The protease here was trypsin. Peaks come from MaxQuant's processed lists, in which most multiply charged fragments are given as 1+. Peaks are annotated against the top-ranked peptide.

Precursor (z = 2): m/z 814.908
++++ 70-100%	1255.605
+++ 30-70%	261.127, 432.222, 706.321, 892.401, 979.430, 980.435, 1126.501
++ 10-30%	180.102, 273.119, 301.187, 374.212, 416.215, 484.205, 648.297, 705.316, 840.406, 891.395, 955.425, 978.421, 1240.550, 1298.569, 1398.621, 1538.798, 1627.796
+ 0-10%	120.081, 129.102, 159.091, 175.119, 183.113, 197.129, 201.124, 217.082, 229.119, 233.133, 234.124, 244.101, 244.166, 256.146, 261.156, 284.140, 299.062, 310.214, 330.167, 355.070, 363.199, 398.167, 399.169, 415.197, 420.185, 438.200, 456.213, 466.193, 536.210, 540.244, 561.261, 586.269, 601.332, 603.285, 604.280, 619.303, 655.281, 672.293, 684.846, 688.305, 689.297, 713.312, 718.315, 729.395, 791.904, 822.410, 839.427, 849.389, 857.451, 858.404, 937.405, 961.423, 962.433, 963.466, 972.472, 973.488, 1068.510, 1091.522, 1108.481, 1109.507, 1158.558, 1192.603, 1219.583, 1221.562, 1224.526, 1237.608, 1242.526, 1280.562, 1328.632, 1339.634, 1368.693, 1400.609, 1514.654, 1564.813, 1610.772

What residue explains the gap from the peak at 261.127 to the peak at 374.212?
The residue matching the gap of 113.085 is leucine or isoleucine (L/I), residue mass 113.084.

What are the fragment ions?
129.102 = y1-H2O+, 159.091 = imm. W, 197.129 = b2-CH4SO+, 233.133 = a2+, 244.166 = y2+, 261.127 = b2+, 301.187 = y3+, 310.214 = b3-CH4SO+, 374.212 = b3+, 399.169 = int. PWD, 416.215 = y4+, 601.332 = y6+, 619.303 = y11-H2O++, 655.281 = int. PWDQQ, 684.846 = y12++, 729.395 = y7+, 857.451 = y8+, 972.472 = y9+, 1158.558 = y10+, 1237.608 = y11-H2O+, 1255.605 = y11+, 1328.632 = b11+, 1368.693 = y12+

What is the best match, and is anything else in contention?
IM[Oxidation]LPWDQQGKN[Deamidated]GPK (prob. 0.99)

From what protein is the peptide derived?
40S ribosomal protein S3 (Q95V36, Spodoptera frugiperda), residues 189 to 202 (other genes whose proteins hold it: 2).

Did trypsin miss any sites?
Count: 1. Location: after K10.

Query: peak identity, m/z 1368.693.
Assignment for m/z 1368.693: y12+, i.e. the last 12 residues (LPWDQQGKNGPK), charge 1+.